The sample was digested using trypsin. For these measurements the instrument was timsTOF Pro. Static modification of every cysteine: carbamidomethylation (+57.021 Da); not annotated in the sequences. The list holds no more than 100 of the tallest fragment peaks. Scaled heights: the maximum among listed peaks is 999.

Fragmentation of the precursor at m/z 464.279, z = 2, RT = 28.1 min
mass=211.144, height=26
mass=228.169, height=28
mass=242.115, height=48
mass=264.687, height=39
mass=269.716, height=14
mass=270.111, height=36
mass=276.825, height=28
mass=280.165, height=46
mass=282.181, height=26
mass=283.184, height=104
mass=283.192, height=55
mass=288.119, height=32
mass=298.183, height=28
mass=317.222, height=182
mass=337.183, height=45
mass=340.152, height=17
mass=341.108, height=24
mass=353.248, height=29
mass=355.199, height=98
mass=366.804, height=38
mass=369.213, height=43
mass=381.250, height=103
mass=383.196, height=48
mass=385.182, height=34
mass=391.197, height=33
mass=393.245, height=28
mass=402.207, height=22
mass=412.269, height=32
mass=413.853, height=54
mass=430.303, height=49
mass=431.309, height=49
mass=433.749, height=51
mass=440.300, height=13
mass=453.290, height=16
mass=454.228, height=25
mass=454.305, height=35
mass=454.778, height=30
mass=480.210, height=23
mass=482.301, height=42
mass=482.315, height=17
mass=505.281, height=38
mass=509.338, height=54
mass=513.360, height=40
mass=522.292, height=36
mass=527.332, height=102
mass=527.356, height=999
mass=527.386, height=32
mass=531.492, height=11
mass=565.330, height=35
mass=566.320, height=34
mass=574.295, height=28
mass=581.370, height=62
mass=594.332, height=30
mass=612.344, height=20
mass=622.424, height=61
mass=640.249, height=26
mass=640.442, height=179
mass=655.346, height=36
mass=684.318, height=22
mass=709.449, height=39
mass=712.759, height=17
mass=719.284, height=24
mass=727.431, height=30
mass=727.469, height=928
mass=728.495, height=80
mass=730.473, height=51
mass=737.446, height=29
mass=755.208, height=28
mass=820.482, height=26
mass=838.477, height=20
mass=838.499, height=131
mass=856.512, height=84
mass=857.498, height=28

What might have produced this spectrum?
  AESLPLAVK - 99%

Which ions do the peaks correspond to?
- 211.144: int. LP
- 228.169: y2-H2O
- 270.111: b3-H2O
- 282.181: int. PLA
- 288.119: b3
- 317.222: y3
- 381.250: int. PLAV
- 383.196: b4-H2O
- 430.303: y4
- 527.356: y5
- 640.442: y6
- 709.449: y7-H2O
- 727.469: y7
- 838.499: y8-H2O
- 856.512: y8

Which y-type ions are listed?
y3, y4, y5, y6, y7 and y8.

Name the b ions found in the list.
b3.

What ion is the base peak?
m/z 527.356 is labelled y5, which refers to the last 5 residues (PLAVK), charge 1+.